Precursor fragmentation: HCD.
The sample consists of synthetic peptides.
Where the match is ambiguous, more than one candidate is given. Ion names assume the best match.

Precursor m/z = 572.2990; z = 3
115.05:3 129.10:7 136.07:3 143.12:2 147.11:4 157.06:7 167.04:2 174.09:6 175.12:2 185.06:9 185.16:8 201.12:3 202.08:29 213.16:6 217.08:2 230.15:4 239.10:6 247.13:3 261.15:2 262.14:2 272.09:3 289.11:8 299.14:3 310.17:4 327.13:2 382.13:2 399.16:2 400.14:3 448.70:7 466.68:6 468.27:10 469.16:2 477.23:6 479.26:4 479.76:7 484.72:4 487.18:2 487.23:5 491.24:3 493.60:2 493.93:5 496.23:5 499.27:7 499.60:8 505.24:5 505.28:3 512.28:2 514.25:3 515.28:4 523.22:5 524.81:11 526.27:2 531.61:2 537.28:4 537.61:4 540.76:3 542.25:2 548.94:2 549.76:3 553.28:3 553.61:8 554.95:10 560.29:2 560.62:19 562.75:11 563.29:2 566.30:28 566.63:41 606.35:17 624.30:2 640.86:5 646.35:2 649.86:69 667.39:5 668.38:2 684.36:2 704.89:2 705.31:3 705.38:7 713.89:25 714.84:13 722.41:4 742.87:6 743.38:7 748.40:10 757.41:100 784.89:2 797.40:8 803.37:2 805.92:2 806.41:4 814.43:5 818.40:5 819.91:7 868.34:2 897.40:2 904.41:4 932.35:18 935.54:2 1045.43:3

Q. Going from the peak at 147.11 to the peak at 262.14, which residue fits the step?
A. The step is 115.03; aspartate (D) has residue mass 115.03 and matches it.

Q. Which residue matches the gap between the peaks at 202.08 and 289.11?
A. The difference is 87.03, which corresponds to serine (S), residue mass 87.03.

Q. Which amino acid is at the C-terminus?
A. That is lysine (K).

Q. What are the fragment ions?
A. y1 +K (147.11), y2 +D (262.14), y4 +HL (512.28), y6 +PI (722.41), y8 +GR (935.54), y8^2 (468.27), y9^2 +I (524.81), y10^2 +Y (606.35), y11^2 +S (649.86), y12^2 +Q (713.89), y13^2 +S (757.41), y13^3 (505.28), y14^2 +N (814.43), b2 +SN (202.08), b3 +S (289.11), b14^2 (784.89), y1-18 (129.10), y11-18^2 (640.86), y12-18^2 (704.89), y13-18^2 (748.40), y14-17^2 (805.92), b2-17 (185.06), b3-17 (272.09), b4-18 (399.16), b4-17 (400.14), b5-17 (487.18), a2 (174.09), prec-18^3 (566.30), prec-17^3 (566.63), internal IHLD (479.26), immonium Y (136.07), y14-17^2+i (806.41)

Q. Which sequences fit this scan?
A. SNSQSYIGRPIHLDK
Confidence: confident, 99%